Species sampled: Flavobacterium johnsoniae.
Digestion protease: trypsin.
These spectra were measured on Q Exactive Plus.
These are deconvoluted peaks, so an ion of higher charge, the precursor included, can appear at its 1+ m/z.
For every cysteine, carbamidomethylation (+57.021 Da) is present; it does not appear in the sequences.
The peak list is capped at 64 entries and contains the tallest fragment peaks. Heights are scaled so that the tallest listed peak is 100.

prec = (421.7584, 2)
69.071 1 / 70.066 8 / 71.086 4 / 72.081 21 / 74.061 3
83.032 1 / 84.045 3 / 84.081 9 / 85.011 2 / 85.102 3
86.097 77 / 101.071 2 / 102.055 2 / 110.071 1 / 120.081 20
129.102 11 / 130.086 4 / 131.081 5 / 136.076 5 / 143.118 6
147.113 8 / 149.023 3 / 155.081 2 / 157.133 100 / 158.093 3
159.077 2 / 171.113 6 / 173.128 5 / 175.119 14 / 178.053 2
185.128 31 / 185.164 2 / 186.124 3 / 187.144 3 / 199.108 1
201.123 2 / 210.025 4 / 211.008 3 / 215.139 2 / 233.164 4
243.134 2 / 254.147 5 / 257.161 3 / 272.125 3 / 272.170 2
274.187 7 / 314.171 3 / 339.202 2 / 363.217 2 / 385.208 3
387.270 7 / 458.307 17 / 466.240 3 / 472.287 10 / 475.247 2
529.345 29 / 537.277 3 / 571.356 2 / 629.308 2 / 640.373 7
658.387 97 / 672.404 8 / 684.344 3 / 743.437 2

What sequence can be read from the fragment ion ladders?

Charge 2+ and m/z 421.7584 put the neutral mass of the precursor at 841.502 Da.

y series | from C-terminus | start H2O + H+ (19.018):
y1 175.119: +156.101 = R
y2 274.187: +99.068 = V
y3 387.270: +113.083 = L/I
y4 458.307: +71.037 = A
y5 529.345: +71.038 = A
y6 658.387: +129.042 = E
Mass difference, last y ion to MH+: 184.12 = a gap that fits A + L/I (order open)

The b ladder begins at 1.007 (a proton) and is read from the N-terminus:
b2 185.128: +184.121 = a gap that fits A + L/I (order open)
b3 314.171: +129.043 = E
b4 385.208: +71.037 = A

Partial sequence: <184.121>EAALVR. Each L may be isoleucine.

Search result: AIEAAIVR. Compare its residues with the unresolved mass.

Gap 184.121 -> AI (184.121)
The whole peptide comes to 841.502 Da, against 841.502 measured.

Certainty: 99%
Peak assignments:
157.133 → a2
658.387 → y6
86.097 → imm. L/I
185.128 → b2
529.345 → y5
72.081 → imm. V
458.307 → y4
175.119 → y1
387.270 → y3
640.373 → y6-18
274.187 → y2
84.045 → imm. E-18
385.208 → b4
257.161 → y2-17
314.171 → b3
272.125 → int(EAA)
158.093 → y1-17
243.134 → int(IE)
102.055 → imm. E
215.139 → int(IE-28)